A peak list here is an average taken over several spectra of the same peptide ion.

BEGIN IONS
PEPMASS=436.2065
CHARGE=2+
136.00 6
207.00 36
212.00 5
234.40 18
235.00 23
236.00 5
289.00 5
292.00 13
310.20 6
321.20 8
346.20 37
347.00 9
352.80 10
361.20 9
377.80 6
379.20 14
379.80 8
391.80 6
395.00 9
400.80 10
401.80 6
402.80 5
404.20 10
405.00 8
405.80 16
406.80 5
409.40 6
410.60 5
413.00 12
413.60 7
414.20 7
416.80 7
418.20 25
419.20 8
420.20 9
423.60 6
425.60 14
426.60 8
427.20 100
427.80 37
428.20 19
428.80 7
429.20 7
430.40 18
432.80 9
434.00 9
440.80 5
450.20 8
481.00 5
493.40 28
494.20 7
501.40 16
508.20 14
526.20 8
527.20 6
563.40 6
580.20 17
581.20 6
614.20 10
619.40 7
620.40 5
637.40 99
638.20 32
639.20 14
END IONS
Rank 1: AYGSFGGGR - 0.99
Modifications: none
Share of listed intensity explained: 48%
Backbone bonds with an ion: 5 of 8
Ion assignments:
136.00 → Y immonium
207.00 → a2
235.00 → b2
292.00 → b3
346.20 → y4
361.20 → b4-H2O
379.20 → b4
400.80 → y8^2
427.20 → precursor-H2O^2
493.40 → y5
494.20 → y5 M+1
508.20 → b5-H2O
526.20 → b5
580.20 → y6
581.20 → y6 M+1
619.40 → y7-H2O
637.40 → y7

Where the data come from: This sample is of Danio rerio origin. Fragmentation was done with CID. Fragments were measured at unit resolution, so match them within 0.5 m/z.